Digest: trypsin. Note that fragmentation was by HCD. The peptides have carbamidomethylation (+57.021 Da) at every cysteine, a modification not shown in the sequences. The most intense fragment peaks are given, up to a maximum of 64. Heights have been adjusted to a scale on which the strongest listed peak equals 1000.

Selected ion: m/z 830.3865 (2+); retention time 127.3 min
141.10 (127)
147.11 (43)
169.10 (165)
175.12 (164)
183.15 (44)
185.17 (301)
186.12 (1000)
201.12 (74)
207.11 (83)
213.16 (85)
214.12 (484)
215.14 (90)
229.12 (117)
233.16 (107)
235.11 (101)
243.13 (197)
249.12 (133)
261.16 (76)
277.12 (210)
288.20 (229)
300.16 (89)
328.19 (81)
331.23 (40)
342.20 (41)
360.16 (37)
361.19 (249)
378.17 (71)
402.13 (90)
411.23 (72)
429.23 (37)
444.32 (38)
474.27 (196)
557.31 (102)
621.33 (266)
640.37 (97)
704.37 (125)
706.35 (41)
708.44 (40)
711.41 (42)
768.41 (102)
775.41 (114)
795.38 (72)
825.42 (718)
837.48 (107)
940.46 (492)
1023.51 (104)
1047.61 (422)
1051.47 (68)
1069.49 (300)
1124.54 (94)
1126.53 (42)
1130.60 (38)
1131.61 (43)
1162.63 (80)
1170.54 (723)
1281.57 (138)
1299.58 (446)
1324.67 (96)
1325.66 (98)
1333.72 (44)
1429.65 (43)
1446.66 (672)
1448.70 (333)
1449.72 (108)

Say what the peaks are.
y1 175.12
y2 288.20
y4 474.27
y5 621.33
y6 768.41
y7 825.42
y8 940.46
y9 1069.49
y10 1170.54
y11 1299.58
y12 1446.66
b2 214.12
b3 361.19
y11-H2O 1281.57
a2 186.12
int(EI-CO) 215.14
int(EI) 243.13
int(FE-CO) 249.12
int(FE) 277.12
int(GEI) 300.16
int(FET-H2O) 360.16
int(FET) 378.17

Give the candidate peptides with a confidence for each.
NVFETEDGFFGEIR
Confidence: high

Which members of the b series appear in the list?
b2 and b3.

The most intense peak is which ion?
The peak at m/z 186.12 is the ion a2, which here means the first 2 residues (NV), charge 1+, minus CO.

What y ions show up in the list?
y1, y2, y4, y5, y6, y7, y8, y9, y10, y11 and y12.